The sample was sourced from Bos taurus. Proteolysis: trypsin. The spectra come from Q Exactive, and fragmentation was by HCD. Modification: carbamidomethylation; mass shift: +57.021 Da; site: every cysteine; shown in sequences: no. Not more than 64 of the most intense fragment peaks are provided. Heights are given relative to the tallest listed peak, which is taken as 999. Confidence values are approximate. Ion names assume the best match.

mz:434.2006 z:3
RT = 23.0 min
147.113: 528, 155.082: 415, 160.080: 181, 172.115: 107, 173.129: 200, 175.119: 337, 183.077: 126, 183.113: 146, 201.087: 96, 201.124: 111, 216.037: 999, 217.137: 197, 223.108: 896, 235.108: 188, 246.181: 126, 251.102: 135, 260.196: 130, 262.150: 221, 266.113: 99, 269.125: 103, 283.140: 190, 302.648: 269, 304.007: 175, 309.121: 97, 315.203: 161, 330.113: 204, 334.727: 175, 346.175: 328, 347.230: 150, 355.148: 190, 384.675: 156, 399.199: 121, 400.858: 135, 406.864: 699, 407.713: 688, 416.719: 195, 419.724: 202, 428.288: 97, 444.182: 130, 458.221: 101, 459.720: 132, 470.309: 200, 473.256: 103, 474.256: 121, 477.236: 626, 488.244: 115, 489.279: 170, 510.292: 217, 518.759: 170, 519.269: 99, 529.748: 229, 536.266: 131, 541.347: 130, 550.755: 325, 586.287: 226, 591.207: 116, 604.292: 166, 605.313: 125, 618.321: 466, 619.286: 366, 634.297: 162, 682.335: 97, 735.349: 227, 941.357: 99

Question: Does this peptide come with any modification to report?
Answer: Yes. Reportable: oxidation on M3.

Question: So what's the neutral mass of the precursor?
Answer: 1299.580 Da [(m/z − 1.00728) × 3].

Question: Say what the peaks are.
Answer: y1 +K (147.11), y2 +L (260.20), y3 +S (347.23), y4 +Y (510.29), y6 +GD (682.34), y7++ +R (419.72), y8++ +D (477.24), y9++ +M(ox) (550.76), b2 +EA (201.09), y9-CH4SO++ (518.76), b2-H2O (183.08), b3-H2O (330.11)

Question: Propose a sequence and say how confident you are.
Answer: EAM(ox)DRGDYSLK
Match confidence: 0.99
Could also be: none found